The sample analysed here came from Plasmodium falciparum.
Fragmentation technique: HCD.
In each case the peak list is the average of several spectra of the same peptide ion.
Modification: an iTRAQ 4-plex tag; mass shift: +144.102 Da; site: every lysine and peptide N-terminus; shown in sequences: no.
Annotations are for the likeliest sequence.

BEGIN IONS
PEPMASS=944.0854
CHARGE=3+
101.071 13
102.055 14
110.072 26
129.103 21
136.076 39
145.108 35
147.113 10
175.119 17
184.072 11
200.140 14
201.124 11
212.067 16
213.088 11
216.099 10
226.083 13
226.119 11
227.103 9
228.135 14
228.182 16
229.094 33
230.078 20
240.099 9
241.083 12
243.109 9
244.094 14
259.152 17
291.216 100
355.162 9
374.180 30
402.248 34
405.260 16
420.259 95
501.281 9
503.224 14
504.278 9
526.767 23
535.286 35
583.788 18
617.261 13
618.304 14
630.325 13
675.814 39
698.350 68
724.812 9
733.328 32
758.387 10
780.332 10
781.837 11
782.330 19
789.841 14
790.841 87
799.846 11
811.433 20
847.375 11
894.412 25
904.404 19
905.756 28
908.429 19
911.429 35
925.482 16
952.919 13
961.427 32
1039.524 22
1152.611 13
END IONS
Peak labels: 291.216: y1 +K, 420.259: y2 +E, 535.286: y3 +D, 698.350: y4 +Y, 811.433: y5 +I, 925.482: y6 +N, 1039.524: y7 +N, 1152.611: y8 +I, 259.152: b1 +N, 374.180: b2 +D, 503.224: b3 +E, 617.261: b4 +N, 780.332: b5 +Y, 526.767: b6(2+) +K, 583.788: b7(2+) +N, 724.812: b9(2+) +S[+79.9663]D, 402.248: y2-H2O, 618.304: b8-H3PO4(2+), 675.814: b9-H3PO4(2+), 733.328: b10-H3PO4(2+), 790.841: b11-H3PO4(2+), 847.375: b12-H3PO4(2+), 904.404: b13-H3PO4(2+), 961.427: b14-H3PO4(2+), 911.429: precursor-H3PO4(3+), 200.140: int IN-CO, 216.099: int EN-CO, 226.083: int EN-H2O, 228.135: int IN, 229.094: int NN, 244.094: int EN, 102.055: imm. E, 136.076: imm. Y, 145.108: whole tag
Best match: NDENYKNS[+79.9663]DDDINNIYDEK, 0.99
Elemental formula: C107[13C]9H177N29[15N]3O48P; Calculated mass: 2829.2344 Da; Intensity explained: 70%; Order not shown by the fragments: S8-D9